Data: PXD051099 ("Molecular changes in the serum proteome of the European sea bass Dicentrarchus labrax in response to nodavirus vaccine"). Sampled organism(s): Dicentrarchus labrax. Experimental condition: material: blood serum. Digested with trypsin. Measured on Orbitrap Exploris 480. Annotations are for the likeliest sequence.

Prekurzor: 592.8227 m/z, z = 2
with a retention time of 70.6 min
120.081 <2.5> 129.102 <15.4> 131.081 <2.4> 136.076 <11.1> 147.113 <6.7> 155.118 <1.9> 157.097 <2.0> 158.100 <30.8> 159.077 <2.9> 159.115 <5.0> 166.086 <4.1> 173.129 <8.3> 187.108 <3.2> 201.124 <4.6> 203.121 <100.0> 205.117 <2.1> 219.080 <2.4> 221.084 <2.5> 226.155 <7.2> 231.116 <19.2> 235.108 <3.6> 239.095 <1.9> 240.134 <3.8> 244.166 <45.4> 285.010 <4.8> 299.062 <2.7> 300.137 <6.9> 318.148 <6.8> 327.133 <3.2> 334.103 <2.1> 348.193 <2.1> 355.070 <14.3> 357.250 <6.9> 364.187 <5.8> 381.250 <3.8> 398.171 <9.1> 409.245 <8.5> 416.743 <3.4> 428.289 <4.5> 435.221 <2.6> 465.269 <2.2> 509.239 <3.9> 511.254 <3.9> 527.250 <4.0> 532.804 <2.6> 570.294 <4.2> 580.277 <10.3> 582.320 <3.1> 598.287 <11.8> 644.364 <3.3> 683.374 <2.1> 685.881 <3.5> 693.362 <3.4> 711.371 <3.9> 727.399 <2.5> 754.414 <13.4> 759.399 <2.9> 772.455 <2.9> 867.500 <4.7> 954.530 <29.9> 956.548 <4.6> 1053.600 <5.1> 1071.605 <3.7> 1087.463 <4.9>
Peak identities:
m/z 147.113: y1 +K
m/z 244.166: y2 +P
m/z 357.250: y3 +L
m/z 428.289: y4 +A
m/z 754.414: y6 +YY
m/z 867.500: y7 +L
m/z 954.530: y8 +S
m/z 1053.600: y9 +V
m/z 231.116: b2 +MV
m/z 318.148: b3 +S
m/z 129.102: y1-H2O
m/z 226.155: y2-H2O
m/z 300.137: b3-H2O
m/z 203.121: a2
m/z 159.115: int VS-CO
m/z 173.129: int SL-CO
m/z 187.108: int VS
m/z 201.124: int SL
m/z 235.108: int YA
m/z 327.133: int YY
m/z 348.193: int YAL
m/z 364.187: int SLY
m/z 398.171: int YYA
m/z 511.254: int LYYA
m/z 527.250: int SLYY
m/z 136.076: immonium Y
Assignment: MVSLYYALPK
ID confidence: firm
PTMs: none; Formula: C57H89N11O14S; Backbone bonds with an ion: 8 of 9; Residues the ladder does not order: none